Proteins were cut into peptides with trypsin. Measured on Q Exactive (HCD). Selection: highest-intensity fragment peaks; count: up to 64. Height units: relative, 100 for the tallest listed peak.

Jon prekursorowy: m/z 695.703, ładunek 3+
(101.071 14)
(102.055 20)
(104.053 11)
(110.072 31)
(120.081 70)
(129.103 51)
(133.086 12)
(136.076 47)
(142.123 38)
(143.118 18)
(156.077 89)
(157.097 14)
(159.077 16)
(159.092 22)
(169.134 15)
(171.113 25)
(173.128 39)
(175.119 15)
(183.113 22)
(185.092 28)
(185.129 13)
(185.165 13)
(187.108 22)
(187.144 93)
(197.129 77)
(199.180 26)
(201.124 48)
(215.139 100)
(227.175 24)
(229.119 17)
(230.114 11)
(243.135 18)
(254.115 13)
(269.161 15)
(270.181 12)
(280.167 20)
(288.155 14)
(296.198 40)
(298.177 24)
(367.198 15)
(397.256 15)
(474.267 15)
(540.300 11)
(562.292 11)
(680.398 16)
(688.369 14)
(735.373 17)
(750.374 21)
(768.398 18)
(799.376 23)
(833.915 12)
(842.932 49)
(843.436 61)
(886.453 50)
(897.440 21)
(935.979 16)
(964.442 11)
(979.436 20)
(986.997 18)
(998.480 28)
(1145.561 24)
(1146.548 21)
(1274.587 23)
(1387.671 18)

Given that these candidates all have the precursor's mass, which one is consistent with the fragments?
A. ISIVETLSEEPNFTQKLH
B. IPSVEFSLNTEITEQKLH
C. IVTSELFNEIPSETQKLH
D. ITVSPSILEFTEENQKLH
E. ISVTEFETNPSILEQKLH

The answer is D.

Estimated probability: 99%
Peaks accounted for:
215.139,b2
187.144,a2
156.077,y1
197.129,b2-H2O
120.081,imm. F
843.436,y14^2 iso1
886.453,y15^2
842.932,y14^2
201.124,int. TV
296.198,b3-H2O
173.128,int. TV-CO
110.072,imm. H
185.092,int. SP
998.480,y8
199.180,int. IL-CO
298.177,int. PSI
227.175,int. IL
1145.561,y9
1274.587,y10
183.113,int. TV-H2O
187.108,int. VS
897.440,y7
280.167,int. PSI-H2O
102.055,imm. E
768.398,y6
1387.671,y11
243.135,int. LE
935.979,y16^2
680.398,b7-H2O
397.256,y3
269.161,y2
101.071,imm. Q
288.155,int. TVS
157.097,int. SP-CO
833.915,y14-H2O^2
540.300,int. PSILE